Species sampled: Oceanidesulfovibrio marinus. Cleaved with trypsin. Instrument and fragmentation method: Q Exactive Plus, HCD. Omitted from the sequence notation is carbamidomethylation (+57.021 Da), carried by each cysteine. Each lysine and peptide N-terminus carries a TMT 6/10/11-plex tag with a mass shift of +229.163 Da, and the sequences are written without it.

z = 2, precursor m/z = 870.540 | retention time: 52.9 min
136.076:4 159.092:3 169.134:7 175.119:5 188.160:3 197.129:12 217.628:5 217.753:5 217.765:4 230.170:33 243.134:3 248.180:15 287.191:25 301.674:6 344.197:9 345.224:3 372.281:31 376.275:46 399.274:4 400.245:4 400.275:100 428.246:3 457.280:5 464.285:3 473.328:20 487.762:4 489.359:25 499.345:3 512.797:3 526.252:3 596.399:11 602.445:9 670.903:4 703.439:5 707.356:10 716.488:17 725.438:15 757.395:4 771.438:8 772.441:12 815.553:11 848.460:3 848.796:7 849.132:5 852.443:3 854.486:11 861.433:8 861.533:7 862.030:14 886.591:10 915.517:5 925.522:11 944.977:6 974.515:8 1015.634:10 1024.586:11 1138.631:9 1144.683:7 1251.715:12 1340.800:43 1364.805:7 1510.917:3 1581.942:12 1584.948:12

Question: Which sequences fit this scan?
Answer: GLPVEEAVNILK (confidence 0.99)

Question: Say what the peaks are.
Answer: 169.134: PV-CO internal | 197.129: PV internal | 230.170: tag ion | 287.191: b1 | 372.281: a2 | 376.275: y1 | 400.275: b2 | 489.359: y2 | 526.252: PVEEA internal | 596.399: b4 | 602.445: y3 | 670.903: y10^2 | 716.488: y4 | 725.438: b5 | 815.553: y5 | 854.486: b6 | 861.533: prec-H2O^2 | 862.030: prec-NH3^2 | 886.591: y6 | 925.522: b7 | 1015.634: y7 | 1024.586: b8 | 1138.631: b9 | 1144.683: y8 | 1251.715: b10 | 1340.800: y10 | 1364.805: b11

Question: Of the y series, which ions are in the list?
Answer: y1, y2, y3, y4, y5, y6, y7, y8 and y10.